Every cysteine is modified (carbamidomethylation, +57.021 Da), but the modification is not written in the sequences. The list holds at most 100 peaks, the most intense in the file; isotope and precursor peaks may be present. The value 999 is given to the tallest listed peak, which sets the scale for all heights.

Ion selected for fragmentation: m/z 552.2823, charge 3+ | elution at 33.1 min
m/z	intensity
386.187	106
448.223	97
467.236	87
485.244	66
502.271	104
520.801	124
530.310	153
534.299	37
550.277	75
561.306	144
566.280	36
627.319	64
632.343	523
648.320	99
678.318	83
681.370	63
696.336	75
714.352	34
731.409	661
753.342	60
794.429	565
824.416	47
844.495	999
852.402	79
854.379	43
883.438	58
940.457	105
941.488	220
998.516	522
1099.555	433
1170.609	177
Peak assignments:
530.310 → y4
794.429 → y6
941.488 → y7
998.516 → y8
1099.555 → y9
550.277 → y9^2
1170.609 → y10
485.244 → b6
714.352 → b9
627.319 → y11-H2O^2
467.236 → b6-H2O
696.336 → b9-H2O
386.187 → TFH internal
Ranked matches: {"GPSAATATGFYTFHVK": "highly likely"}
Mods: none; Monoisotopic mass: 1653.8151 Da; Precursor error: +6.0 ppm; Share of listed intensity explained: 43%; Backbone bonds with an ion: 6 of 15; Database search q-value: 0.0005; Stretches of unproven order: G1-T6, Y11-T12, F13-K16

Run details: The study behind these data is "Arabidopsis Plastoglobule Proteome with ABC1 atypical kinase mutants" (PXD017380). Sample origin: Arabidopsis thaliana. Recorded for this sample: strain: Col-0; time: 2.5 weeks growth; medium: soil, 16 hour photoperiod. Cleaved with trypsin. Measurements were performed with Q Exactive as the instrument.